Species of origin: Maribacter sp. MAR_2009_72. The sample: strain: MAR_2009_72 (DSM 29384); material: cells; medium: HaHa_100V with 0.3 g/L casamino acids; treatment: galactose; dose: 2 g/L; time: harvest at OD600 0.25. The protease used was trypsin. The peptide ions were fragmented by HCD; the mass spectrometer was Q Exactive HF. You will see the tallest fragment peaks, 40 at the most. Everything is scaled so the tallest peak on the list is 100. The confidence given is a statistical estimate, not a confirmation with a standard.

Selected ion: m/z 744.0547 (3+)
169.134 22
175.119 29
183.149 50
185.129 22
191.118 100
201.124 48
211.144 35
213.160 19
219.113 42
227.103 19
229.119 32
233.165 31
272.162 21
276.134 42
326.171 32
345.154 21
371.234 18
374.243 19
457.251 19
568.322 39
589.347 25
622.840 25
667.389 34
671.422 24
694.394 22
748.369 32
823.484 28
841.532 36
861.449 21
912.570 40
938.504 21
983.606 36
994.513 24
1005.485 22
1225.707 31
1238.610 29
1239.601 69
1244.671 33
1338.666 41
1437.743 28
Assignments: 374.243 y4, 568.322 y6, 667.389 y7, 823.484 y9, 938.504 y10, 1239.601 y13, 1338.666 y14, 1437.743 y15, 219.113 b2, 276.134 b3, 191.118 a2, 272.162 int(SAI)
Putative peptide: AFGFSAIVVVGDEN(deam)GVVGHGLGK
Conf.: 90%
Also possible: none in contention
Explained intensity: 38%; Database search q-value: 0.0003; Stretches of unproven order: A1-F2, F4-V8, G11-E13, G15-V16, G18-H19, G20-K23